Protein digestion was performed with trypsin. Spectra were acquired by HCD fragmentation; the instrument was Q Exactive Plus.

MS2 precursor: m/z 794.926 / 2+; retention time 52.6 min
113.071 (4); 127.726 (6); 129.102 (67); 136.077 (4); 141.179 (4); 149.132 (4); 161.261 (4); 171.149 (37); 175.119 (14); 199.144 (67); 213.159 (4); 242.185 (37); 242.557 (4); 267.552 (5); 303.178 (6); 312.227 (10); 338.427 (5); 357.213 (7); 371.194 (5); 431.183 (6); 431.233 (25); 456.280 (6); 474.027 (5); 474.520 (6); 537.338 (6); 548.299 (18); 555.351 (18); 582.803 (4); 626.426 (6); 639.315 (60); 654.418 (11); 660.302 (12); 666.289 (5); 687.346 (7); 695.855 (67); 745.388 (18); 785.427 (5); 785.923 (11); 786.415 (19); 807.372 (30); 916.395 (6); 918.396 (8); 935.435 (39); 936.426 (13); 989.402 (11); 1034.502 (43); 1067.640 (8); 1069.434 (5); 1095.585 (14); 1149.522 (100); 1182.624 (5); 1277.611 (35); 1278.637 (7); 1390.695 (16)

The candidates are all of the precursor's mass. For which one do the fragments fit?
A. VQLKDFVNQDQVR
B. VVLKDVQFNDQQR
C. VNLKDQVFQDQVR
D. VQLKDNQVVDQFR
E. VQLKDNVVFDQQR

Select B (VVLKDVQFNDQQR). b and y ions with a match: 2 for A, 17 for B, 2 for C, 2 for D and 4 for E.

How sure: confident, 99%
Peak assignments: a2 (171.149), y1 (175.119), b2 (199.144), int. VL (213.159), int. LK (242.185), y2 (303.178), b3 (312.227), int. LKD (357.213), y3 (431.233), int. VLKD (456.280), b5-H2O (537.338), b5 (555.351), a6 (626.426), y10^2 (639.315), b6 (654.418), y5 (660.302), y11-NH3^2 (687.346), y11^2 (695.855), y12^2 (745.388), precursor-H2O^2 (785.923), precursor-NH3^2 (786.415), y6 (807.372), y7-NH3 (918.396), y7 (935.435), y8 (1034.502), y9 (1149.522), y10 (1277.611), y11 (1390.695)